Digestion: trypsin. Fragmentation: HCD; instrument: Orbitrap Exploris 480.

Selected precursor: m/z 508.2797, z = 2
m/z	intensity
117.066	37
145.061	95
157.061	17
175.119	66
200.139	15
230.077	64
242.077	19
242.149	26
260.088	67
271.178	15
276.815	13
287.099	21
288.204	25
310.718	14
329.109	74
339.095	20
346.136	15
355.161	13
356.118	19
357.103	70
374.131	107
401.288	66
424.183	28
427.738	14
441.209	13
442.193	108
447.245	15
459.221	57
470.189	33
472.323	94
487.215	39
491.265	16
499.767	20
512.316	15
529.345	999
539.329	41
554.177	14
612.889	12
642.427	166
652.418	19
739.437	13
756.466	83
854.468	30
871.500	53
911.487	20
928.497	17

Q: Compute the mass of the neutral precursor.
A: From (m/z − 1.00728) × 2 we get 1014.545 Da.

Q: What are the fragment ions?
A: {"175.119": "y1 +R", "288.204": "y2 +L", "401.288": "y3 +L", "472.323": "y4 +A", "529.345": "y5 +G", "642.427": "y6 +I", "756.466": "y7 +N", "871.500": "y8 +D", "145.061": "b2 +SG", "260.088": "b3 +D", "374.131": "b4 +N", "487.215": "b5 +I", "271.178": "y2-NH3", "512.316": "y5-NH3", "739.437": "y7-NH3", "854.468": "y8-NH3", "427.738": "y8-NH3 2+", "911.487": "y9-NH3", "242.077": "b3-H2O", "356.118": "b4-H2O", "357.103": "b4-NH3", "470.189": "b5-NH3", "117.066": "a2", "346.136": "a4", "459.221": "a5", "499.767": "precursor-NH3 2+", "230.077": "int DN", "242.149": "int IGA", "287.099": "int GDN"}

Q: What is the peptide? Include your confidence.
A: SGDNIGALLR
Match probability: 0.99
Other contenders: n/a

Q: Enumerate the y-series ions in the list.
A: y1, y2, y3, y4, y5, y6, y7 and y8.

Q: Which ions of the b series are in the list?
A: b2, b3, b4 and b5.

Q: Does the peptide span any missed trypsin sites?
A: Zero missed sites.